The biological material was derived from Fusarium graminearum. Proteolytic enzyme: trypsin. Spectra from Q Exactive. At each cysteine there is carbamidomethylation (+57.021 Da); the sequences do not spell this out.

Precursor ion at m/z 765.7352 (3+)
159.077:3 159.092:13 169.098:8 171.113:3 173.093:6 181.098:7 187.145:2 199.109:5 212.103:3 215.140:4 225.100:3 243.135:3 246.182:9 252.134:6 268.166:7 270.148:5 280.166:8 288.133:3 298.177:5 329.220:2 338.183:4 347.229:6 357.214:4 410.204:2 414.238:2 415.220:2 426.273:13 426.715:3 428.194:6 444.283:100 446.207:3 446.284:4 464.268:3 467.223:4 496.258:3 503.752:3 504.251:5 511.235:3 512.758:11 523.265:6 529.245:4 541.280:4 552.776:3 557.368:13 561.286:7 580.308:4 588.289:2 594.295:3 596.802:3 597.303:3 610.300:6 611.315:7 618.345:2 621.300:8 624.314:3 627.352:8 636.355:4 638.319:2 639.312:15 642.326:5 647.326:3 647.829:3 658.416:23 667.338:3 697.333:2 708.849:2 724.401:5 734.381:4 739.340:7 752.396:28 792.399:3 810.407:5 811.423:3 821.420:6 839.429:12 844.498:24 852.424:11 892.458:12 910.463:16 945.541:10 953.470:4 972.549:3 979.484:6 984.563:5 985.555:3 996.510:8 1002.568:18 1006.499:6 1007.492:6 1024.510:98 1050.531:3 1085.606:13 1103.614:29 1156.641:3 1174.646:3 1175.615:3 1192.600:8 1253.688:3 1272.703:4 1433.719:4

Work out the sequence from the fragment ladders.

The 3+ precursor ion, m/z 765.7352, has neutral mass 2294.184 Da.

y ladder, starting at 19.018 for water plus a proton, read from the C-terminus:
y2 246.182: +227.164 = possibly K + V (order not shown)
y3 347.229: +101.047 = T
y4 444.283: +97.054 = P
y5 557.368: +113.085 = L/I
y6 658.416: +101.048 = T
y7 844.498: +186.082 = W
y8 945.541: +101.043 = T
y9 1002.568: +57.027 = G
y10 1103.614: +101.046 = T
y11 1174.646: +71.032 = A
End of the y ladder to MH+: 1120.55 = a gap of unknown composition

Start at 1.007 (a proton) and follow the b series from the N-terminus:
b2 173.093: +172.086 = possibly A + T (order not shown)
b4 415.220: +242.127 = possibly E + L/I, or K + N (order not shown)
b6 639.312: +224.092 = possibly H + S (order not shown)
b7 752.396: +113.084 = L/I
b8 839.429: +87.033 = S
b9 910.463: +71.034 = A
b10 1024.510: +114.047 = N
b12 1192.600: +168.090 = possibly A + P (order not shown)

Joining the ladders at b 1024.510 and y 1174.646: 97.04 = P

Putting the steps together: [172.086][242.127][224.092]LSANPATGTWTLPT[227.164]. This is not a full sequence. L stands for leucine or isoleucine, which have the same mass.

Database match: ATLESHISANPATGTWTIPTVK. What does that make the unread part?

AT weighs 172.085, for the gap of 172.086.
LE weighs 242.127, for the gap of 242.127.
SH weighs 224.091, for the gap of 224.092.
VK weighs 227.163, for the gap of 227.164.
Total: 2294.191 Da calculated, 2294.184 Da from the precursor.

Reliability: confident, 99%
Peak labels: SA internal at 159.08, Imm-W at 159.09, PA internal at 169.10, PT-CO internal at 171.11, b2 at 173.09, PT-H2O internal at 181.10, TL-CO internal at 187.15, PT internal at 199.11, NP internal at 212.10, TL internal at 215.14, SH internal at 225.10, LE internal at 243.14, y2 at 246.18, PAT-H2O internal at 252.13, b3-H2O at 268.17, PAT internal at 270.15, PTV-H2O internal at 280.17, TW internal at 288.13, PTV internal at 298.18, y3-H2O at 329.22, SHI internal at 338.18, y3 at 347.23, y7-NH3²⁺ at 414.24, b4 at 415.22, y4-H2O at 426.27, y4 at 444.28, TGTW internal at 446.21, y8-H2O²⁺ at 464.27, LESH internal at 467.22, b10-H2O²⁺ at 503.75, b10²⁺ at 512.76, b11-NH3²⁺ at 552.78, y5 at 557.37, b11²⁺ at 561.29, b12-NH3²⁺ at 588.29, b12²⁺ at 596.80, b12²⁺+i at 597.30, a6 at 611.32, b6-H2O at 621.30, y12-H2O²⁺ at 627.35, y12²⁺ at 636.36, b13-H2O²⁺ at 638.32, b6 at 639.31, b13²⁺ at 647.33, b13²⁺+i at 647.83, y6 at 658.42, a7 at 724.40, b7-H2O at 734.38, b7 at 752.40, b8-H2O at 821.42, b8 at 839.43, y7 at 844.50, b9-H2O at 892.46, b9 at 910.46, y8 at 945.54, y9-H2O at 984.56, y19-H2O²⁺ at 996.51, y9 at 1002.57, b10-H2O at 1006.50, b10-NH3 at 1007.49, b10 at 1024.51, y10-H2O at 1085.61, y10 at 1103.61, y11-H2O at 1156.64, y11 at 1174.65, b12 at 1192.60, y12-H2O at 1253.69